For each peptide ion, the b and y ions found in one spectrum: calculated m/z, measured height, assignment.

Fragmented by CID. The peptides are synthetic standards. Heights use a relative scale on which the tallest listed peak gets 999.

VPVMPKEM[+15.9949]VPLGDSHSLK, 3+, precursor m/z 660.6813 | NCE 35
197.13	56	b2
260.20	53	y2
286.16	25	y5²⁺
296.20	43	b3
347.23	37	y3
372.19	75	y7²⁺
391.22	140	b7²⁺
427.24	177	b4
464.74	79	b8²⁺
477.26	692	y9²⁺
484.29	68	y4
514.27	473	b9²⁺
524.29	176	b5
526.79	103	y10²⁺
562.80	171	b10²⁺
571.32	308	y5
600.31	225	y11²⁺
619.34	314	b11²⁺
652.39	473	b6
664.83	21	y12²⁺
686.35	93	y6
705.36	263	b13²⁺
728.88	90	y13²⁺
743.37	380	y7
748.88	112	b14²⁺
777.40	999	y14²⁺
781.43	224	b7
817.41	170	b15²⁺
842.92	932	y15²⁺
856.45	252	y8
860.92	313	b16²⁺
892.46	979	y16²⁺
917.47	369	b17²⁺
928.46	124	b8
953.51	798	y9
1027.53	347	b9
1052.57	56	y10
1124.58	11	b10
1199.61	9	y11
1237.67	3	b11
1553.80	6	y14

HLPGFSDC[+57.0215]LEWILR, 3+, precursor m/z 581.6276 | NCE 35
175.12	152	y1
201.15	15	y3²⁺
203.12	24	b4²⁺
251.15	46	b2
276.65	35	b5²⁺
288.20	483	y2
294.19	123	y4²⁺
320.17	24	b6²⁺
348.20	16	b3
358.71	158	y5²⁺
377.68	82	b7²⁺
401.29	491	y3
405.22	45	b4
415.25	117	y6²⁺
457.69	166	b8²⁺
495.27	224	y7²⁺
514.24	895	b9²⁺
552.29	216	b5
552.78	216	y8²⁺
587.37	615	y4
596.29	43	y9²⁺
639.32	83	b6
669.83	76	y10²⁺
671.80	860	b11²⁺
698.34	84	y11²⁺
716.41	833	y5
728.34	944	b12²⁺
746.87	102	y12²⁺
754.35	130	b7
784.88	999	b13²⁺
803.41	47	y13²⁺
829.49	229	y6
914.38	188	b8
989.52	66	y7
1027.47	93	b9
1104.55	11	y8
1156.51	55	b10
1191.58	3	y9
1342.59	12	b11

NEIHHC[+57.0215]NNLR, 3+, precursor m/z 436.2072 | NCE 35
175.12	43	y1
244.09	145	b2
258.65	9	y4²⁺
288.20	23	y2
338.66	72	y5²⁺
357.18	108	b3
402.25	69	y3
407.19	180	y6²⁺
475.72	513	y7²⁺
494.24	41	b4
510.21	21	b8²⁺
516.29	101	y4
532.26	999	y8²⁺
596.79	241	y9²⁺
631.29	17	b5
676.32	42	y5
813.38	94	y6
1019.41	3	b8

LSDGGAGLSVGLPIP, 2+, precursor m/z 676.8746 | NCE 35
229.15	8	y2
316.15	3	b3
326.21	92	y3
373.17	1	b4
430.19	5	b5
439.29	24	y4
496.31	70	y5
501.23	20	b6
558.25	18	b7
595.38	72	y6
671.34	1	b8
682.41	9	y7
758.37	58	b9
795.50	15	y8
852.52	26	y9
857.44	128	b10
914.46	40	b11
923.56	9	y10
980.58	4	y11
1027.54	293	b12
1037.60	4	y12
1124.59	26	b13
1152.63	1	y13
1237.68	999	b14
1239.66	23	y14

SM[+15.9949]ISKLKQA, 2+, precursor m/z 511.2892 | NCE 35
218.11	267	y2
230.15	1	y4²⁺
235.07	358	b2
282.15	5	b5²⁺
294.20	2	y5²⁺
337.71	6	y6²⁺
346.21	125	y3
348.16	170	b3
394.26	101	y7²⁺
402.74	66	b7²⁺
435.19	249	b4
459.29	132	y4
466.77	999	b8²⁺
467.77	308	y8²⁺
563.29	79	b5
587.39	179	y5
674.42	517	y6
676.37	259	b6
787.50	597	y7
804.46	655	b7
932.52	7	b8
934.54	1	y8

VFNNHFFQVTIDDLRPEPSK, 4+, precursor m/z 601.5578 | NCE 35
234.14	2	y2
247.14	64	b2
276.16	6	y7³⁺
306.65	3	b5²⁺
314.51	1	y8³⁺
331.20	37	y3
361.19	7	b3
380.18	9	b6²⁺
390.54	8	y10³⁺
413.74	375	y7²⁺
424.23	50	y11³⁺
453.72	23	b7²⁺
460.24	6	y4
471.26	51	y8²⁺
475.23	3	b4
517.75	185	b8²⁺
528.77	108	y9²⁺
548.96	29	y14³⁺
557.29	16	y5
567.28	214	b9²⁺
585.31	189	y10²⁺
612.29	16	b5
616.31	16	b15³⁺
617.80	74	b10²⁺
635.84	999	y11²⁺
674.35	20	b11²⁺
681.68	65	y17³⁺
685.37	732	y12²⁺
691.68	1	b17³⁺
713.39	1	y6
719.70	28	y18³⁺
724.03	3	b18³⁺
731.86	26	b12²⁺
749.40	235	y13²⁺
759.36	38	b6
768.72	1	y19³⁺
789.37	137	b13²⁺
822.93	65	y14²⁺
826.48	12	y7
845.91	2	b14²⁺
896.47	23	y15²⁺
906.43	57	b7
923.97	12	b15²⁺
941.51	8	y8
965.00	17	y16²⁺
1022.02	1	y17²⁺
1034.48	70	b8
1056.53	9	y9
1085.54	1	b18²⁺
1133.55	40	b9
1152.57	1	y19²⁺
1169.62	1	y10
1234.60	8	b10
1270.66	1	y11
1347.68	1	b11
1369.73	1	y12

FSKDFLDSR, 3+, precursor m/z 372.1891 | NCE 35
131.58	2	y2²⁺
175.12	55	y1
182.10	1	b3²⁺
189.09	62	y3²⁺
235.11	103	b2
245.63	128	y4²⁺
262.15	999	y2
313.15	74	b5²⁺
319.17	23	y5²⁺
363.20	41	b3
376.68	19	y6²⁺
377.18	831	y3
427.21	299	b7²⁺
440.73	237	y7²⁺
478.23	56	b4
484.25	591	y8²⁺
490.26	135	y4
625.30	254	b5
637.33	16	y5
738.38	32	b6
752.36	27	y6
853.41	1	b7

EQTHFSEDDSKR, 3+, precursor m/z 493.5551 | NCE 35
152.11	1	y2²⁺
175.12	10	y1
195.63	43	y3²⁺
248.61	1	b4²⁺
253.14	74	y4²⁺
258.11	5	b2
303.21	7	y2
310.65	79	y5²⁺
322.15	1	b5²⁺
359.16	1	b3
365.66	2	b6²⁺
375.17	14	y6²⁺
390.25	20	y3
418.69	24	y7²⁺
430.18	4	b7²⁺
487.70	999	b8²⁺
492.23	11	y8²⁺
496.22	1	b4
505.27	11	y4
545.21	5	b9²⁺
560.75	33	y9²⁺
588.73	4	b10²⁺
611.28	52	y10²⁺
620.30	47	y5
643.28	3	b5
652.77	8	b11²⁺
675.31	8	y11²⁺
730.32	1	b6
749.34	8	y6
836.37	3	y7
859.36	5	b7
974.39	4	b8
983.44	1	y8
1089.41	2	b9
1221.55	1	y10

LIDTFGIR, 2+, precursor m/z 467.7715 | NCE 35
175.12	13	y1
227.18	215	b2
288.20	15	y2
297.17	1	y5²⁺
342.20	58	b3
345.22	88	y3
354.69	6	y6²⁺
411.23	18	y7²⁺
443.25	46	b4
492.29	63	y4
590.32	39	b5
593.34	84	y5
647.34	13	b6
708.37	999	y6
760.42	18	b7
821.45	34	y7